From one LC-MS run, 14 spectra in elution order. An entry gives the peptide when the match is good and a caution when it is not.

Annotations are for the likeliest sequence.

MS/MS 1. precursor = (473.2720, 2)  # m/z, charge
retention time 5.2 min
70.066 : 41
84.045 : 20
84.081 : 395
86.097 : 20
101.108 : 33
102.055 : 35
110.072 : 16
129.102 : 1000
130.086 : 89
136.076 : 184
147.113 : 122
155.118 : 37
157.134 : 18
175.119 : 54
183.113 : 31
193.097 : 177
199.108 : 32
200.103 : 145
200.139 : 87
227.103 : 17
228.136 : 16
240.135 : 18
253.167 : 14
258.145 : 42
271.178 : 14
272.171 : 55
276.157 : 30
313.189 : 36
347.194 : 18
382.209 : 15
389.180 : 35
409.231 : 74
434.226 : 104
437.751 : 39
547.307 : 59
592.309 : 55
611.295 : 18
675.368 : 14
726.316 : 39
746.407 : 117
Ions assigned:
y1 +K: 147.113
y2 +E: 276.157
y3 +A: 347.194
y4 +S: 434.226
y5 +I: 547.307
y6 +Q: 675.368
y7 +A: 746.407
y8++ +K: 437.751
b2 +AK: 200.139
b3 +A: 271.178
y1-H2O: 129.102
y1-NH3: 130.086
y2-H2O: 258.145
b2-NH3: 183.113
b3-H2O: 253.167
b4-NH3: 382.209
AQI internal: 313.189
immonium E-H2O: 84.045
immonium K-NH3: 84.081
immonium L/I: 86.097
immonium K: 101.108
immonium E: 102.055
Candidate peptides:
* AKAQISAEK (confident, 99%)
Precursor error: +0.4 ppm
Order not shown by the fragments: none

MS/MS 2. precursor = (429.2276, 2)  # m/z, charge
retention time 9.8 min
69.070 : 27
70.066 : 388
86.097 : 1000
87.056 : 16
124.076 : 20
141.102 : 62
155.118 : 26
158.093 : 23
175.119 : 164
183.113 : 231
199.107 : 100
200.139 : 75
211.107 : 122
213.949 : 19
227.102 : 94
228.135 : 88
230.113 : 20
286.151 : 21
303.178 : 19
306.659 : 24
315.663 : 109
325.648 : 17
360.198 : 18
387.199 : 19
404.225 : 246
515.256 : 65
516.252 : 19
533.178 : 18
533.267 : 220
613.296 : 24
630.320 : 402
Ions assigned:
y1 +R: 175.119
y2 +Q: 303.178
y3 +T: 404.225
y4 +E: 533.267
y5 +P: 630.320
y5++: 315.663
b2 +IN: 228.135
y1-NH3: 158.093
y2-NH3: 286.151
y3-NH3: 387.199
y4-H2O: 515.256
y5-NH3: 613.296
y5-H2O++: 306.659
b2-NH3: 211.107
a2: 200.139
PE-CO internal: 199.107
PE internal: 227.102
TQ internal: 230.113
immonium P: 70.066
immonium L/I: 86.097
immonium N: 87.056
Candidate peptides:
* INPETQR (confident, 98%)
Precursor error: +0.4 ppm
Order not shown by the fragments: I1-N2

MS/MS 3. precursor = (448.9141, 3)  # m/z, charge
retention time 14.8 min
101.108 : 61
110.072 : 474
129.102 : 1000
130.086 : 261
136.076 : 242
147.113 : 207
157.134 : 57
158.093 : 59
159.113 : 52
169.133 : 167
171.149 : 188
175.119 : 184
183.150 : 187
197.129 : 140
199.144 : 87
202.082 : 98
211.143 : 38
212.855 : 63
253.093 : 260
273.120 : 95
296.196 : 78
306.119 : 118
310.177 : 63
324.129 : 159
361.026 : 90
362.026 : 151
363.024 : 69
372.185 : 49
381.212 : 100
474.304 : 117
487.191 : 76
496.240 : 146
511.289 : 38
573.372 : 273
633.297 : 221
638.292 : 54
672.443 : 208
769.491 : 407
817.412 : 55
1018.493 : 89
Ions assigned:
y1 +K: 147.113
y2 +Y: 310.177
y3 +A: 381.212
y4 +D: 496.240
y5 +H: 633.297
y7 +AI: 817.412
y9 +SN: 1018.493
y1-H2O: 129.102
y1-NH3: 130.086
b2-NH3: 211.143
b5-NH3: 511.289
a1: 101.108
SNA internal: 273.120
HDA internal: 324.129
VSNA internal: 372.185
HDAY internal: 487.191
immonium H: 110.072
immonium Y: 136.076
Candidate peptides:
* KVVSNAIHDAYK (confident, 99%)
Precursor error: +0.5 ppm
Order not shown by the fragments: K1-V3, S4-N5, A6-I7
Apparently also in the isolation window: KPVVVVTR/2 at m/z 449.30, with y1 175.119, y4 474.304, y5 573.372, y6 672.443, y7 769.491

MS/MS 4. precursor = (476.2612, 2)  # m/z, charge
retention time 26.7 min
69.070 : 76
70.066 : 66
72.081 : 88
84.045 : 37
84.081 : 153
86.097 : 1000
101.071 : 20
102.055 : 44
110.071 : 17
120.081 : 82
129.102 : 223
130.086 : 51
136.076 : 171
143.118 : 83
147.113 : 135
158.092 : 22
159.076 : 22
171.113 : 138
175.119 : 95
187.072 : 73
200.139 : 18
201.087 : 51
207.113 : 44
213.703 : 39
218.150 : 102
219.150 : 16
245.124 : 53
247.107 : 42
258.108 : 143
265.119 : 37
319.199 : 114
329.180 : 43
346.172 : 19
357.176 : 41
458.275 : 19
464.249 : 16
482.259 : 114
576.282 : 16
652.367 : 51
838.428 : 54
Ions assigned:
y1 +K: 147.113
y2 +A: 218.150
y3 +T: 319.199
y4 +Y: 482.259
y6 +AV: 652.367
y8 +GE: 838.428
b2 +IG: 171.113
y1-H2O: 129.102
y1-NH3: 130.086
y2-H2O: 200.139
y4-H2O: 464.249
a2: 143.118
GE-CO internal: 159.076
GE internal: 187.072
EA internal: 201.087
YT-H2O internal: 247.107
GEA internal: 258.108
YT internal: 265.119
GEAV internal: 357.176
immonium V: 72.081
immonium E-H2O: 84.045
immonium K-NH3: 84.081
immonium L/I: 86.097
immonium E: 102.055
immonium Y: 136.076
Candidate peptides:
* IGEAVYTAK (confident, 99%)
Precursor error: +0.6 ppm
Order not shown by the fragments: A4-V5

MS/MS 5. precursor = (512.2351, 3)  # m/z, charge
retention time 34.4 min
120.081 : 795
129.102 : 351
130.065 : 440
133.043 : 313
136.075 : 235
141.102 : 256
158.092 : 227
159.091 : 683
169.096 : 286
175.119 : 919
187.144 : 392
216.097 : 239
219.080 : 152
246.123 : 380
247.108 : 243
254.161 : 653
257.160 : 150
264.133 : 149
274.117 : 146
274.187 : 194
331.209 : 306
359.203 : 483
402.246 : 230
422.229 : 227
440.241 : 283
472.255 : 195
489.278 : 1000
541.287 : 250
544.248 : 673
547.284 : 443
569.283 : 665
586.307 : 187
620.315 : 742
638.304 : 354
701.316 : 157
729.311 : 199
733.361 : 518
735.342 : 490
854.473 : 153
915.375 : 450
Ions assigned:
y1 +R: 175.119
y2 +V: 274.187
y3 +Q: 402.246
y4 +S: 489.278
y5 +M: 620.315
y6 +D: 735.342
b2 +RP: 254.161
b3 +W: 440.241
b4 +E: 569.283
b5 +C[Carbamidomethyl]: 729.311
b7 +AD: 915.375
y1-NH3: 158.092
y2-NH3: 257.160
y4-NH3: 472.255
b3-H2O: 422.229
a4: 541.287
a5: 701.316
SQ internal: 216.097
MS internal: 219.080
immonium C(cam): 133.043
immonium W: 159.091
Candidate peptides:
* RPWEC[Carbamidomethyl]ADMSQVR (confident, 99%)
Precursor error: +1.2 ppm
Order not shown by the fragments: R1-P2

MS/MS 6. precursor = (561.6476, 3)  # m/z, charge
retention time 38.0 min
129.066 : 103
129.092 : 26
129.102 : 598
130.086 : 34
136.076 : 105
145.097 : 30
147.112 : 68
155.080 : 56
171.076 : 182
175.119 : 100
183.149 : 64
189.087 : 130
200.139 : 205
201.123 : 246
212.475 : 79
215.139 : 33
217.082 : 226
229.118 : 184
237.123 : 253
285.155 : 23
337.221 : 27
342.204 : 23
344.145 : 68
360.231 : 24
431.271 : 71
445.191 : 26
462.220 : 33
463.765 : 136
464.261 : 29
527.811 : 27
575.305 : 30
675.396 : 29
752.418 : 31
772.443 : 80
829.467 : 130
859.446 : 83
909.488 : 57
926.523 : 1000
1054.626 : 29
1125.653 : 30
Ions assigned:
y1 +R: 175.119
y3 +GK: 360.231
y4 +A: 431.271
y6 +IM: 675.396
y7 +P: 772.443
y8 +G: 829.467
y9 +P: 926.523
y9++: 463.765
y10 +K: 1054.626
y10++: 527.811
y11 +A: 1125.653
b2 +TD: 217.082
b4 +ID: 445.191
y9-NH3: 909.488
a2: 189.087
AG internal: 129.066
PG internal: 155.080
AK internal: 200.139
DI-CO internal: 201.123
DI internal: 229.118
IDI internal: 342.204
DID internal: 344.145
Candidate peptides:
* TDIDIAKPGPIMAGKR (confident, 99%)
Precursor error: +1.5 ppm
Order not shown by the fragments: T1-D2, I3-D4, I11-M12, G14-K15

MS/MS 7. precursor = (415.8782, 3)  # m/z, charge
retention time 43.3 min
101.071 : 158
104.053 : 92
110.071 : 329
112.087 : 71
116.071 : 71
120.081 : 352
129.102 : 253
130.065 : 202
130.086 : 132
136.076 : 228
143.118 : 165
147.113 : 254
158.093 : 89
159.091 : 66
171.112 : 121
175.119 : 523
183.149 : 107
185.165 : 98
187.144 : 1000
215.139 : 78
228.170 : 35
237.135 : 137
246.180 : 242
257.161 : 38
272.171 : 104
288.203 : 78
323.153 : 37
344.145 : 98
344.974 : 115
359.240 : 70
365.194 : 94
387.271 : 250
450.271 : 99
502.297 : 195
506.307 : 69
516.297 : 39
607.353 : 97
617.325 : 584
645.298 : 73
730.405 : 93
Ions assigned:
y1 +K: 147.113
y2 +V: 246.180
y4 +GF: 450.271
b2 +VH: 237.135
b3 +Q: 365.194
y1-H2O: 129.102
y1-NH3: 130.086
y2-H2O: 228.170
immonium Q: 101.071
immonium M: 104.053
immonium H: 110.071
immonium F: 120.081
immonium W: 159.091
Candidate peptides:
* VHQWNMGFVK (confident, 99%)
Precursor error: +0.3 ppm
Order not shown by the fragments: V1-H2, W4-M6, G7-F8

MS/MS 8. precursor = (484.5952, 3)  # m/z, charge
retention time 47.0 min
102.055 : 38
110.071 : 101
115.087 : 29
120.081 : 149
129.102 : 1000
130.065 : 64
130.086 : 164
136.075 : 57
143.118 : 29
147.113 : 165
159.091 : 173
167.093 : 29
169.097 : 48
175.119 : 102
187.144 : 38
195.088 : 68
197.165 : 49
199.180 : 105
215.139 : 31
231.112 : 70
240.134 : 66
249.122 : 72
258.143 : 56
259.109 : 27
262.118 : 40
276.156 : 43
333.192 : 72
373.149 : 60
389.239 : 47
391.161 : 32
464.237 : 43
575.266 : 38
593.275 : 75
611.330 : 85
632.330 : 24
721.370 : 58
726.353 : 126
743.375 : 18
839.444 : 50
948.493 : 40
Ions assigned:
y1 +K: 147.113
y2 +W: 333.192
y3 +M: 464.237
y4 +E: 593.275
y5 +K: 721.370
y7 +NL: 948.493
y1-H2O: 129.102
y1-NH3: 130.086
y4-H2O: 575.266
EFN-H2O internal: 373.149
EFN internal: 391.161
immonium E: 102.055
immonium F: 120.081
immonium W: 159.091
Candidate peptides:
* VKEFNLKEMWK (confident, 99%)
Precursor error: -0.3 ppm
Order not shown by the fragments: V1-F4, N5-L6

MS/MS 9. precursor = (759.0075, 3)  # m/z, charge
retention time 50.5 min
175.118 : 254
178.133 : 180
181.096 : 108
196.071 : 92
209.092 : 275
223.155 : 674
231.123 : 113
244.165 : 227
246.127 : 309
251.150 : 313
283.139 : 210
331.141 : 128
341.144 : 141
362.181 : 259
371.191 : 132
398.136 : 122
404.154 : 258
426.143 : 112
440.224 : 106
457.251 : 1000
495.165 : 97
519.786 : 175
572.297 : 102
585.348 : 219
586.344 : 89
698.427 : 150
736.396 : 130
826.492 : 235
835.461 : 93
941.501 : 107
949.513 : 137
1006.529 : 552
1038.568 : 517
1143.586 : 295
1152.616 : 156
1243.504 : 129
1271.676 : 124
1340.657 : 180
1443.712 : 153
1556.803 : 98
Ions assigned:
y1 +R: 175.118
y4 +PGQ: 457.251
y5 +K: 585.348
y6 +L: 698.427
y7 +Q: 826.492
y8 +D: 941.501
y9 +P: 1038.568
y9++: 519.786
y10 +N: 1152.616
y12 +GM: 1340.657
y4-NH3: 440.224
b2-H2O: 209.092
b4-H2O: 426.143
PGQ internal: 283.139
C[Carbamidomethyl]LG internal: 331.141
PDQ internal: 341.144
Candidate peptides:
* EPGC[Carbamidomethyl]SMC[Carbamidomethyl]LGMNPDQLKPGQR (fairly confident, 90%)
Precursor error: -0.3 ppm
Order not shown by the fragments: E1-L8, G9-M10, P17-Q19

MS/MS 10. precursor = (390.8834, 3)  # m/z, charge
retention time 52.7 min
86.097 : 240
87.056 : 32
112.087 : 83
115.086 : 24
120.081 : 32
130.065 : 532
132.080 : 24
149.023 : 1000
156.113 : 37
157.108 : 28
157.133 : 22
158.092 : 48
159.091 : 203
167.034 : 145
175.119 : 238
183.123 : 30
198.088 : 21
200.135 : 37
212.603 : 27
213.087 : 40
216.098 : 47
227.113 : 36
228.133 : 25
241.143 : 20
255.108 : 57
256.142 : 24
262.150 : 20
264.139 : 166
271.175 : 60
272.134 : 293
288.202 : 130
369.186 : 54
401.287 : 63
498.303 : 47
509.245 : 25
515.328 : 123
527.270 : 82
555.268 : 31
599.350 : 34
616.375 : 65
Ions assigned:
y1 +R: 175.119
y2 +L: 288.202
y3 +I: 401.287
y4 +N: 515.328
y5 +T: 616.375
b2 +RD: 272.134
b3 +P: 369.186
b4 +W: 555.268
y1-H2O: 157.108
y1-NH3: 158.092
y2-NH3: 271.175
y4-NH3: 498.303
y5-NH3: 599.350
b2-NH3: 255.108
a4: 527.270
immonium L/I: 86.097
immonium N: 87.056
immonium R-NH3: 112.087
immonium W: 159.091
Candidate peptides:
* RDPWTNILR (confident, 99%)
Precursor error: -1.9 ppm
Order not shown by the fragments: R1-D2

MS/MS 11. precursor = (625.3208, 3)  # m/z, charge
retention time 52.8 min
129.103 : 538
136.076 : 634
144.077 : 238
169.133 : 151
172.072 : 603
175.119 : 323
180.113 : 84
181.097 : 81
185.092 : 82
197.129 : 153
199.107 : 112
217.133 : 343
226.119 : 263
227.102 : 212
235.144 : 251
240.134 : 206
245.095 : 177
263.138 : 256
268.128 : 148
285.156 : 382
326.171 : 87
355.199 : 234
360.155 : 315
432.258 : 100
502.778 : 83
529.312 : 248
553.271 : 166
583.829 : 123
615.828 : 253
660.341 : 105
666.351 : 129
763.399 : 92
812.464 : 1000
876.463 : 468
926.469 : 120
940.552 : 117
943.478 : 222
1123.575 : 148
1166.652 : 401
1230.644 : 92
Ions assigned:
y1 +R: 175.119
y4 +SGI: 432.258
y8: 876.463
y9++ +K: 502.778
y11 +PE: 1230.644
y11++: 615.828
b2 +NG: 172.072
b3 +I: 285.156
y8-CH4SO: 812.464
y9-CH4SO: 940.552
y11-CH4SO: 1166.652
y11-CH4SO++: 583.829
b3-NH3: 268.128
a2: 144.077
PEK internal: 355.199
PFD internal: 360.155
Candidate peptides:
* NGIPFDPEKPM[Oxidation]VTSGIR (fairly confident, 90%)
Precursor error: +0.1 ppm
Order not shown by the fragments: N1-G2, P4-D6, P7-E8, P10-T13, S14-I16

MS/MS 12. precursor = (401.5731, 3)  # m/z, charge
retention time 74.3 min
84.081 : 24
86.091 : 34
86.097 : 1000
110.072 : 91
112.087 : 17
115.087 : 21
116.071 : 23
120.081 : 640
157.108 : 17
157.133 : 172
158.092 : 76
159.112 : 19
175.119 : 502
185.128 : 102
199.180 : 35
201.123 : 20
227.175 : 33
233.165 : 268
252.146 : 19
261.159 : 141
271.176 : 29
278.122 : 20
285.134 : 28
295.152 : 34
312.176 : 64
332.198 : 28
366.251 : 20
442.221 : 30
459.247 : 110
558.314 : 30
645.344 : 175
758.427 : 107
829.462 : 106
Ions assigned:
y1 +R: 175.119
y2 +H: 312.176
y3 +F: 459.247
y4 +V: 558.314
y5 +S: 645.344
y6 +L: 758.427
y7 +A: 829.462
b2 +IF: 261.159
y1-H2O: 157.108
y1-NH3: 158.092
y2-NH3: 295.152
y3-NH3: 442.221
a2: 233.165
LA-CO internal: 157.133
LA internal: 185.128
LS internal: 201.123
FH internal: 285.134
FLA internal: 332.198
immonium L/I: 86.097
immonium H: 110.072
immonium R-NH3: 112.087
immonium F: 120.081
Candidate peptides:
* IFLALSVFHR (confident, 99%)
Precursor error: +0.3 ppm
Order not shown by the fragments: I1-F2

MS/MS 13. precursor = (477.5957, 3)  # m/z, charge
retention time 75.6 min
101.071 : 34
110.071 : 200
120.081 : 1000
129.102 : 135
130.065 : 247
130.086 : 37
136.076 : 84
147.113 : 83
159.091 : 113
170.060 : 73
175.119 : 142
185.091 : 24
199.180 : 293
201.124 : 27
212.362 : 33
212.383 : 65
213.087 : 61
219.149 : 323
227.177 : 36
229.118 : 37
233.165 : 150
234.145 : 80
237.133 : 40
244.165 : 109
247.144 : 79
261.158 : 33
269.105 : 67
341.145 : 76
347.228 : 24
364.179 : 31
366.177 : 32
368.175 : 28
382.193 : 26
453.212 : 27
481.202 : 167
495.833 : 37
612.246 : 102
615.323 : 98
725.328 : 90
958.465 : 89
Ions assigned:
y1 +K: 147.113
y2 +S: 234.145
y3 +L: 347.228
y5 +HM: 615.323
y8 +DEV: 958.465
b2 +VF: 247.144
y1-H2O: 129.102
y1-NH3: 130.086
a2: 219.149
LI-CO internal: 199.180
LS internal: 201.124
LI internal: 227.177
ID internal: 229.118
FL-CO internal: 233.165
VH internal: 237.133
FL internal: 261.158
HM internal: 269.105
EVH internal: 366.177
VHM internal: 368.175
HML internal: 382.193
DEVH internal: 481.202
immonium H: 110.071
immonium F: 120.081
Candidate peptides:
* VFLIDEVHMLSK (tentative, 50%)
* VFIIDEVHMLSK (tentative, 50%)
These differ only by I and L, which have the same mass.

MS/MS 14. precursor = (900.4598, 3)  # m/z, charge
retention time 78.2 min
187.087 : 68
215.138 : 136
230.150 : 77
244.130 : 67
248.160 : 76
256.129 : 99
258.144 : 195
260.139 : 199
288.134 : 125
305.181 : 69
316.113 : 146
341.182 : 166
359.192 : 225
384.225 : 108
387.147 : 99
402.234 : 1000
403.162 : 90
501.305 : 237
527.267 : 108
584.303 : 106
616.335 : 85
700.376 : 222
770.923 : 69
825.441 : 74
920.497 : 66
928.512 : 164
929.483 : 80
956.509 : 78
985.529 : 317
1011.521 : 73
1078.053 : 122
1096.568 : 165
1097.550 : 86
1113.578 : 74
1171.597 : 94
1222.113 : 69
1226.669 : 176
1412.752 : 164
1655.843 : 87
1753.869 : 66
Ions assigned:
y2 +TK: 248.160
y3 +G: 305.181
y4 +P: 402.234
y5 +V: 501.305
y6 +D: 616.335
y17++: 920.497
y20++ +DEA: 1078.053
b3 +SGI: 258.144
b4 +T: 359.192
y4-H2O: 384.225
b4-H2O: 341.182
a3: 230.150
IT internal: 215.138
DK internal: 244.130
PGT internal: 256.129
TW-CO internal: 260.139
TW internal: 288.134
DEA internal: 316.113
TWD internal: 403.162
Candidate peptides:
* SGITWDEASLDKWLQGPAKDVPGTK (fairly confident, 90%)
Precursor error: -1.0 ppm
Order not shown by the fragments: S1-I3, D6-A8, S9-K19, T24-K25

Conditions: The sample under study is from Hyphomicrobium sp. MC8b. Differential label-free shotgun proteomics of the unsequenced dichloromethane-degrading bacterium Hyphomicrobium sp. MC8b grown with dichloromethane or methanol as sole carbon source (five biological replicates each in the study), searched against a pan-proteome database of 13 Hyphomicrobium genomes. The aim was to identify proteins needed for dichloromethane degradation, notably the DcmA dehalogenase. Cell pellets lysed in LDS buffer with bead beating; short SDS-PAGE, single gel band in-gel trypsin digestion; nanoLC C18 90-min gradient on Q Exactive HF, Top20 data-dependent HCD, label-free quantification. Sample conditions: strain: MC8b; material: cells; medium: mineral minimal medium; time: exponential phase; genome: PRJEB40967. The peptides come from proteins digested with trypsin. Mass spectrometer: Q Exactive HF.